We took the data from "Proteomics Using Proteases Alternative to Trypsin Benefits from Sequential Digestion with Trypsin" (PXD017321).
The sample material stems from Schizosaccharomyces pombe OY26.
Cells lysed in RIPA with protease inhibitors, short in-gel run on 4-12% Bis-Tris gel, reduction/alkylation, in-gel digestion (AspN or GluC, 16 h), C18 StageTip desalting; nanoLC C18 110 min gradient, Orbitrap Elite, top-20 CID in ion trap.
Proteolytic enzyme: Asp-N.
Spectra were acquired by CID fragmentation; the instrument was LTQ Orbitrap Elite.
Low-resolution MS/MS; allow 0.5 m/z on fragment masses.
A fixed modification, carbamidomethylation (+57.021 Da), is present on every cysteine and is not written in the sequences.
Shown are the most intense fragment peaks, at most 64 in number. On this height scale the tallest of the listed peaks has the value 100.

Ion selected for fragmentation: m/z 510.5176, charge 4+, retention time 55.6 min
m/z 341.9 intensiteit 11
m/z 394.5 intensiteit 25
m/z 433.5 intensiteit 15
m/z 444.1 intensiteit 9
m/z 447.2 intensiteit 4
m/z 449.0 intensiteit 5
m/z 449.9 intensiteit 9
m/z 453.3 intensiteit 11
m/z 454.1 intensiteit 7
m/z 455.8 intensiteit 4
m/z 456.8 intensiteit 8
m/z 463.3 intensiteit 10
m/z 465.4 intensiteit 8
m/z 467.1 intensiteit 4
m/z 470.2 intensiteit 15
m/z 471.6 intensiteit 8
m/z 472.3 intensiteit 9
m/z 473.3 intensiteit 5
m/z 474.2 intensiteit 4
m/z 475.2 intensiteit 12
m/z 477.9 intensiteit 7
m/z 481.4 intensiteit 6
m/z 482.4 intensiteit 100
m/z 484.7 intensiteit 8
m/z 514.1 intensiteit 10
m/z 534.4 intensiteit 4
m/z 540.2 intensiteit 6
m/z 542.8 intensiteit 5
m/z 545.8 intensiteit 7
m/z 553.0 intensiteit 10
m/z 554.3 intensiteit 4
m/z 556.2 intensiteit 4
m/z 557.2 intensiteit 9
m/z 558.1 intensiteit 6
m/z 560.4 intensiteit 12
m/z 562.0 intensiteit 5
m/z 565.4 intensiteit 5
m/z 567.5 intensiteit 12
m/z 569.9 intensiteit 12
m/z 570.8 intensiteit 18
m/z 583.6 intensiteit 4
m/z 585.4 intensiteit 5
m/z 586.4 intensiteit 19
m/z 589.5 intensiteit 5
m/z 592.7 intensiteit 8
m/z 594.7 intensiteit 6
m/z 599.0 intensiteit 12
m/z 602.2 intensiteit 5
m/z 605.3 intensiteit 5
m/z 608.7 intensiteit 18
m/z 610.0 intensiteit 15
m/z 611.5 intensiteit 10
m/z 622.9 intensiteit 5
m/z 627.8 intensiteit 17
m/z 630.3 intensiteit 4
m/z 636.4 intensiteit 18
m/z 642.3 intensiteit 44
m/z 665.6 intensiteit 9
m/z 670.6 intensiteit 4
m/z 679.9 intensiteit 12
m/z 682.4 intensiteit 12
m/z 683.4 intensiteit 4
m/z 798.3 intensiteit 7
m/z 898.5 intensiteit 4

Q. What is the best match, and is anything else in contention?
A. DTISRHGSATPPHPPKIMP
Match probability: 0.99
Other possibilities: none found

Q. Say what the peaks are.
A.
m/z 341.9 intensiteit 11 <y6 2+>
m/z 394.5 intensiteit 25 <unassigned>
m/z 433.5 intensiteit 15 <unassigned>
m/z 444.1 intensiteit 9 <y13 3+>
m/z 447.2 intensiteit 4 <unassigned>
m/z 449.0 intensiteit 5 <unassigned>
m/z 449.9 intensiteit 9 <unassigned>
m/z 453.3 intensiteit 11 <unassigned>
m/z 454.1 intensiteit 7 <unassigned>
m/z 455.8 intensiteit 4 <unassigned>
m/z 456.8 intensiteit 8 <unassigned>
m/z 463.3 intensiteit 10 <b9 2+>
m/z 465.4 intensiteit 8 <unassigned>
m/z 467.1 intensiteit 4 <unassigned>
m/z 470.2 intensiteit 15 <y4-H2O>
m/z 471.6 intensiteit 8 <unassigned>
m/z 472.3 intensiteit 9 <unassigned>
m/z 473.3 intensiteit 5 <unassigned>
m/z 474.2 intensiteit 4 <unassigned>
m/z 475.2 intensiteit 12 <unassigned>
m/z 477.9 intensiteit 7 <unassigned>
m/z 481.4 intensiteit 6 <unassigned>
m/z 482.4 intensiteit 100 <unassigned>
m/z 484.7 intensiteit 8 <unassigned>
m/z 514.1 intensiteit 10 <b10 2+>
m/z 534.4 intensiteit 4 <unassigned>
m/z 540.2 intensiteit 6 <unassigned>
m/z 542.8 intensiteit 5 <unassigned>
m/z 545.8 intensiteit 7 <unassigned>
m/z 553.0 intensiteit 10 <unassigned>
m/z 554.3 intensiteit 4 <unassigned>
m/z 556.2 intensiteit 4 <unassigned>
m/z 557.2 intensiteit 9 <unassigned>
m/z 558.1 intensiteit 6 <unassigned>
m/z 560.4 intensiteit 12 <unassigned>
m/z 562.0 intensiteit 5 <unassigned>
m/z 565.4 intensiteit 5 <unassigned>
m/z 567.5 intensiteit 12 <unassigned>
m/z 569.9 intensiteit 12 <unassigned>
m/z 570.8 intensiteit 18 <y16 3+>
m/z 583.6 intensiteit 4 <unassigned>
m/z 585.4 intensiteit 5 <y5>
m/z 586.4 intensiteit 19 <unassigned>
m/z 589.5 intensiteit 5 <unassigned>
m/z 592.7 intensiteit 8 <unassigned>
m/z 594.7 intensiteit 6 <unassigned>
m/z 599.0 intensiteit 12 <unassigned>
m/z 602.2 intensiteit 5 <unassigned>
m/z 605.3 intensiteit 5 <unassigned>
m/z 608.7 intensiteit 18 <y17 3+>
m/z 610.0 intensiteit 15 <unassigned>
m/z 611.5 intensiteit 10 <unassigned>
m/z 622.9 intensiteit 5 <unassigned>
m/z 627.8 intensiteit 17 <unassigned>
m/z 630.3 intensiteit 4 <unassigned>
m/z 636.4 intensiteit 18 <unassigned>
m/z 642.3 intensiteit 44 <y18 3+ or b18 3+>
m/z 665.6 intensiteit 9 <y13 2+>
m/z 670.6 intensiteit 4 <unassigned>
m/z 679.9 intensiteit 12 <unassigned>
m/z 682.4 intensiteit 12 <y6>
m/z 683.4 intensiteit 4 <y6 M+1>
m/z 798.3 intensiteit 7 <unassigned>
m/z 898.5 intensiteit 4 <unassigned>

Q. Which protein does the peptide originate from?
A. Aspartokinase (hom3, O60163), residues 319 to 337.

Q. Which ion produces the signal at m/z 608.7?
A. m/z 608.7 is due to y17 3+, that is, the last 17 residues (ISRHGSATPPHPPKIMP), charge 3+.